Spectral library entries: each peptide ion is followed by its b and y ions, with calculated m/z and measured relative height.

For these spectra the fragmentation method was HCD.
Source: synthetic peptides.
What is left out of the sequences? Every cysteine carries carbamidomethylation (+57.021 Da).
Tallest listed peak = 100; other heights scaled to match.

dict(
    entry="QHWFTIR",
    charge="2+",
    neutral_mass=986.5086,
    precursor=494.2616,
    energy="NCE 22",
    mz=np.array([175.119,266.125,288.203,389.251,430.232,452.204,536.319,599.273,722.398,813.404,859.457]),
    intensity=np.array([11,21,5,20,26,7,41,1,100,1,1]),
    ann=["y(1)","b(2)","y(2)","y(3)","y(6)^2+","b(3)","y(4)","b(4)","y(5)","b(6)","y(6)"]
)

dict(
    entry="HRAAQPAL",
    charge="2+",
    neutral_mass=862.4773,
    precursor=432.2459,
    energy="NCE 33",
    mz=np.array([132.102,203.139,218.624,282.654,294.167,300.192,331.180,365.204,366.699,436.242,564.300,661.353,726.426,732.390]),
    intensity=np.array([5,4,1,80,4,14,28,1,8,8,100,1,2,6]),
    ann=["y(1)","y(2)","b(4)^2+","b(5)^2+","b(2)","y(3)","b(6)^2+","b(3)","b(7)^2+","b(4)","b(5)","b(6)","y(7)","b(7)"]
)

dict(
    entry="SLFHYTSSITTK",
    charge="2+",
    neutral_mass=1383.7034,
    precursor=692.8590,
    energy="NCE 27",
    mz=np.array([147.113,201.123,248.160,348.192,349.208,462.217,462.292,485.251,519.267,549.324,569.282,592.801,636.356,648.314,649.343,737.404,749.362,836.394,900.467,923.426,1036.510,1037.526,1137.557,1184.595,1238.605]),
    intensity=np.array([15,18,27,5,26,1,3,38,100,6,4,94,13,26,7,48,8,5,77,6,5,34,8,12,3]),
    ann=["y(1)","b(2)","y(2)","b(3)","y(3)","b(8)^2+","y(4)","b(4)","y(9)^2+","y(5)","b(10)^2+","y(10)^2+","y(6)","b(5)","y(11)^2+","y(7)","b(6)","b(7)","y(8)","b(8)","b(9)","y(9)","b(10)","y(10)","b(11)"]
)

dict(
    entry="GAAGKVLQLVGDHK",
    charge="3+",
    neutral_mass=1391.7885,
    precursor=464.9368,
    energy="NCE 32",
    mz=np.array([129.066,147.113,200.103,278.148,284.172,299.190,334.690,363.219,385.219,456.220,484.288,555.289,597.372,632.872,668.373,725.430,796.431,838.515,909.515,1008.584]),
    intensity=np.array([86,40,14,19,85,10,4,21,11,100,19,87,77,70,54,40,12,16,18,12]),
    ann=["b(2)","y(1)","b(3)","y(5)^2+","y(2)","b(7)^2+","y(6)^2+","b(8)^2+","b(5)","y(4)","b(6)","y(5)","b(7)","y(12)^2+","y(6)","b(8)","y(7)","b(9)","y(8)","y(9)"]
)